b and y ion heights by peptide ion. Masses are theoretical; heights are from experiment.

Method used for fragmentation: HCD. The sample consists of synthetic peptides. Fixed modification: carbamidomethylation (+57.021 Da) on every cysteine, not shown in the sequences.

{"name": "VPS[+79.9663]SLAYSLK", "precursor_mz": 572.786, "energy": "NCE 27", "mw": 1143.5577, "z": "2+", "peakList": {"147.113": [4, "y1"], "197.128": [6, "b2"], "260.197": [1, "y2"], "347.229": [3, "y3"], "364.127": [1, "b3"], "510.292": [3, "y4"], "523.252": [100, "y9(2+)"], "581.329": [4, "y5"], "635.280": [1, "b6"], "694.413": [2, "y6"], "781.445": [4, "y7"], "948.444": [7, "y8"], "1045.497": [2, "y9"]}}

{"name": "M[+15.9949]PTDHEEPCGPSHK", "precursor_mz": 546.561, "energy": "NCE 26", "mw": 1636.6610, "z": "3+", "peakList": {"147.113": [7, "y1"], "245.095": [14, "b2"], "263.143": [3, "y5(2+)"], "284.172": [2, "y2"], "299.618": [3, "b5(2+)"], "364.139": [13, "b6(2+)"], "391.684": [100, "y7(2+)"], "428.661": [64, "b7(2+)"], "456.206": [3, "y8(2+)"], "461.170": [3, "b4"], "468.257": [11, "y4"], "477.187": [8, "b8(2+)"], "520.727": [5, "y9(2+)"], "525.278": [33, "y5"], "557.202": [3, "b9(2+)"], "585.713": [2, "b10(2+)"], "589.256": [14, "y10(2+)"], "598.229": [5, "b5"], "646.770": [10, "y11(2+)"], "685.309": [13, "y6"], "697.294": [29, "y12(2+)"], "727.272": [7, "b6"], "745.820": [87, "y13(2+)"], "782.361": [80, "y7"], "856.314": [43, "b7"], "911.404": [9, "y8"], "1040.447": [2, "y9"]}}

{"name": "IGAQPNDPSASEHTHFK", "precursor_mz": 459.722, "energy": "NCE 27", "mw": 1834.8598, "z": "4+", "peakList": {"147.113": [5, "y1"], "171.113": [13, "b2"], "242.150": [12, "b3"], "294.181": [9, "y2"], "335.177": [2, "y5(2+)"], "370.208": [38, "b4"], "380.853": [34, "y10(3+)"], "419.195": [1, "y11(3+)"], "431.240": [4, "y3"], "443.214": [8, "y7(2+)"], "467.261": [4, "b5"], "478.733": [13, "y8(2+)"], "489.560": [11, "y13(3+)"], "514.903": [2, "b15(3+)"], "522.249": [34, "y9(2+)"], "532.288": [7, "y4"], "563.925": [2, "b16(3+)"], "570.775": [100, "y10(2+)"], "581.304": [4, "b6"], "628.289": [17, "y11(2+)"], "669.347": [5, "y5"], "685.310": [3, "y12(2+)"], "696.331": [6, "b7"], "733.837": [6, "y13(2+)"], "771.850": [1, "b15(2+)"], "798.389": [2, "y6"], "885.421": [7, "y7"], "956.458": [5, "y8"], "1043.490": [6, "y9"], "1140.543": [1, "y10"]}}